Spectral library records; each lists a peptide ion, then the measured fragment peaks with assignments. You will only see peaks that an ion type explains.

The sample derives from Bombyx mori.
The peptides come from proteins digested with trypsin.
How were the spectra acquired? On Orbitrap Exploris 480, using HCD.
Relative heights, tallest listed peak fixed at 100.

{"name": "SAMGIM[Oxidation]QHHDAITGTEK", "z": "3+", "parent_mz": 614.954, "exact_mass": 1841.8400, "ions": {"1108.542": [22, "y10"], "971.478": [51, "y9"], "842.895": [45, "y15²⁺"], "834.415": [39, "y8"], "810.896": [41, "y15-CH4SO²⁺"], "777.375": [100, "y14²⁺"], "748.866": [16, "y13²⁺"], "745.376": [71, "y14-CH4SO²⁺"], "696.322": [17, "b13-H2O²⁺"], "692.323": [49, "y12²⁺"], "660.324": [28, "y12-CH4SO²⁺"], "562.267": [25, "y15³⁺"], "535.273": [41, "y5"], "434.225": [25, "y4"], "347.139": [17, "b4"], "276.156": [16, "y2"], "258.145": [47, "y2-H2O"], "159.077": [77, "b2"]}}
Estimated confidence: 0.99

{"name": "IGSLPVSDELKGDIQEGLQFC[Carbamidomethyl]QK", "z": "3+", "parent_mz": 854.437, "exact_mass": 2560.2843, "ions": {"1550.773": [20, "y13"], "1422.677": [46, "y12"], "1250.620": [16, "y10"], "1137.543": [18, "y9"], "1096.048": [97, "y19²⁺"], "1087.534": [25, "y19-NH3²⁺"], "1047.524": [21, "y18²⁺"], "1009.484": [23, "y8"], "997.984": [32, "y17²⁺"], "954.471": [19, "y16²⁺"], "880.432": [50, "y7"], "832.419": [17, "y14²⁺"], "823.407": [16, "y6"], "710.335": [26, "y5"], "641.316": [16, "internal-PVSDEL"], "582.271": [28, "y4"], "435.202": [28, "y3"], "357.178": [26, "internal-DIQ"], "353.220": [15, "b4-H2O"], "284.163": [22, "internal-PVS"], "258.146": [100, "b3"], "240.135": [70, "b3-H2O"]}}
Estimated confidence: 0.99

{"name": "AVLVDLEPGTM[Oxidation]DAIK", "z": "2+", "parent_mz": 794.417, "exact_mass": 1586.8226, "ions": {"1304.648": [11, "y12"], "1205.571": [35, "y11"], "1141.575": [21, "y11-CH4SO"], "1090.554": [15, "y10"], "977.465": [19, "y9"], "848.421": [100, "y8"], "785.417": [12, "precursor-H2O²⁺"], "784.424": [66, "y8-CH4SO"], "518.196": [10, "internal-PGTM[Oxidation]D"], "358.163": [16, "internal-DLE"], "328.189": [36, "internal-LVD"], "284.198": [63, "b3"], "260.198": [11, "y2"], "171.113": [58, "b2"], "153.102": [11, "b2-H2O"]}}
Estimated confidence: 0.99